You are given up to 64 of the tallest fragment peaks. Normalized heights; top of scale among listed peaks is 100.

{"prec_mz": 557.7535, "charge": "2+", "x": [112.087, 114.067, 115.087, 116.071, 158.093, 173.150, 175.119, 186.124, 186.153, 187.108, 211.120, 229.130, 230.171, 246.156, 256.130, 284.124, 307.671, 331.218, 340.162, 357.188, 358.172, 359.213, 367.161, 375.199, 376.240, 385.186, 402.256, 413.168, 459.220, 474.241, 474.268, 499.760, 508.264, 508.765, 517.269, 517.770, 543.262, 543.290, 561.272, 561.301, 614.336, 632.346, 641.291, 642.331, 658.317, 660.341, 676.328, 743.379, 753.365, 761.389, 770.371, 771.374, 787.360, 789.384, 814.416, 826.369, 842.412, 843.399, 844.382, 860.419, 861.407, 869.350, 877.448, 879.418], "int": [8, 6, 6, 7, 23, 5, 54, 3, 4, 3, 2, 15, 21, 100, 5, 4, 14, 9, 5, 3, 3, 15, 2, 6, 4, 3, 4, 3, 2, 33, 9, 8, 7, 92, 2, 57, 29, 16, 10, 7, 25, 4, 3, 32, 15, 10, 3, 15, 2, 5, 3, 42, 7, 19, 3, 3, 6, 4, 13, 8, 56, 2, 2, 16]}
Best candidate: (+229.16)-EDS(+79.97)VEAR (near certain, 99%)
Molecular formula: C39[13C]4H73N11[15N]O20P
Error: +1.6 ppm
Matched intensity: 59%
Backbone bonds with an ion: 6 of 6
Protein match: Chromogranin-A (Chga, P26339)
Location: 412-418
Species: Mus musculus
Precursor neutral mass: 1113.492 Da
Residues whose order the peaks leave open: none
Peaks accounted for: [(246.156, "y2"), (508.765, "precursor-H3PO4²⁺"), (175.119, "y1"), (771.374, "b5-H3PO4"), (474.241, "b2"), (642.331, "b4-H3PO4"), (543.262, "b3-H3PO4"), (158.093, "y1-NH3"), (230.171, "cleaved tag"), (543.290, "y5-H3PO4"), (658.317, "y6-H3PO4"), (359.213, "b1"), (229.130, "y2-NH3"), (331.218, "a1"), (474.268, "y4"), (112.087, "imm R-NH3"), (842.412, "b6-H3PO4"), (375.199, "y3"), (357.188, "y3-H2O"), (358.172, "y3-NH3"), (869.350, "b5")]

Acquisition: In terms of species, the sample is from Mus musculus.